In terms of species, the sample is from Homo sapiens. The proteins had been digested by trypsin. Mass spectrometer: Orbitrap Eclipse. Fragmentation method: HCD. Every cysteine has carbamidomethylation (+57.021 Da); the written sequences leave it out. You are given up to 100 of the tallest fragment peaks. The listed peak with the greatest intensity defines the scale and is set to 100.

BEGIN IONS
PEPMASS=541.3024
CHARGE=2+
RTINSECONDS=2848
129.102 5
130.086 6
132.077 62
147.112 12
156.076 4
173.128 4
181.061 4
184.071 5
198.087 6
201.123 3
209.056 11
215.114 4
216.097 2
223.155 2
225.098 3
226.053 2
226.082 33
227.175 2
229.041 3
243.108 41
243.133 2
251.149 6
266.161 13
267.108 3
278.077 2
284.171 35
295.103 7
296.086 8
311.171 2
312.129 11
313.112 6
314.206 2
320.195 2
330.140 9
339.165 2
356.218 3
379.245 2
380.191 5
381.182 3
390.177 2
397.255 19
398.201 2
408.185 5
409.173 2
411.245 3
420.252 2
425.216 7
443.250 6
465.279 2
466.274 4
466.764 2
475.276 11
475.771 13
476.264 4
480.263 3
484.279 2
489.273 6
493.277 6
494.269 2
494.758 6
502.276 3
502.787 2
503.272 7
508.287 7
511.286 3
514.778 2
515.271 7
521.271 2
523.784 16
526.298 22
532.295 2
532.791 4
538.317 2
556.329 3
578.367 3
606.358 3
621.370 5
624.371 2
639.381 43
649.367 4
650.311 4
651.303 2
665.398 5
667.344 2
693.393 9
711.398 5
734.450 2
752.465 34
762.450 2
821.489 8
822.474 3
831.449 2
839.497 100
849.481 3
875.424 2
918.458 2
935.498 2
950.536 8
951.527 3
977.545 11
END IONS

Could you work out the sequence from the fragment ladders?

For precursor m/z 541.3024 and charge 2+: neutral mass 1080.590 Da.

Start at 19.018 (water plus a proton) and follow the y series from the C-terminus:
y1 147.112: +128.094 = K
y2 284.171: +137.059 = H
y3 397.255: +113.084 = L/I
y4 526.298: +129.043 = E
y5 639.381: +113.083 = L/I
y6 752.465: +113.084 = L/I
y7 839.497: +87.032 = S
From the end of the y ladder to the whole peptide (MH+): 242.10 = a gap that could be N + Q

b ions, from the N-terminus, starting at a proton (1.007):
b2 243.108: +242.101 = a gap that could be N + Q
b3 330.140: +87.032 = S
b(n) 935.498: +605.358 = unidentified residues
Subtracting water and the last b ion from MH+: 128.09 = K

So far the sequence reads (242.101 Da)SLLELHK, with masses in place of the unread parts. Mass does not tell L from I, so L stands for either.

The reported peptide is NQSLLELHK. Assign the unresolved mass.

Gap 242.101 -> NQ (242.102)
The peptide's calculated mass is 1080.593 Da.

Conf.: 99%
Ion assignments: y1-H2O+ (129.102); y1-NH3+ (130.086); y1+ (147.112); internal-SL-CO (173.128); internal-QS-H2O (198.087); internal-SL (201.123); a2+ (215.114); internal-QS (216.097); internal-LH-CO (223.155); b2-H2O+ (225.098); b2-NH3+ (226.082); internal-LL (227.175); b2+ (243.108); internal-LE (243.133); internal-LH (251.149); y2-H2O+ (266.161); y2+ (284.171); b3-H2O+ (312.129); b3-NH3+ (313.112); internal-SLL (314.206); y5++ (320.195); b3+ (330.140); internal-LLE (356.218); y3-H2O+ (379.245); internal-ELH (380.191); y3+ (397.255); y7-H2O++ (411.245); y7++ (420.252); b4-H2O+ (425.216); internal-SLLE (443.250); y8-H2O++ (475.276); y8-NH3++ (475.771); y8++ (484.279); internal-LELH (493.277); y4-H2O+ (508.287); y4+ (526.298); parent-H2O++ (532.295); parent-NH3++ (532.791); y5-H2O+ (621.370); y5+ (639.381); b6-H2O+ (667.344); y6-H2O+ (734.450); y6+ (752.465); y7-H2O+ (821.489); y7-NH3+ (822.474); y7+ (839.497); b8-NH3+ (918.458); b8+ (935.498); y8-NH3+ (950.536)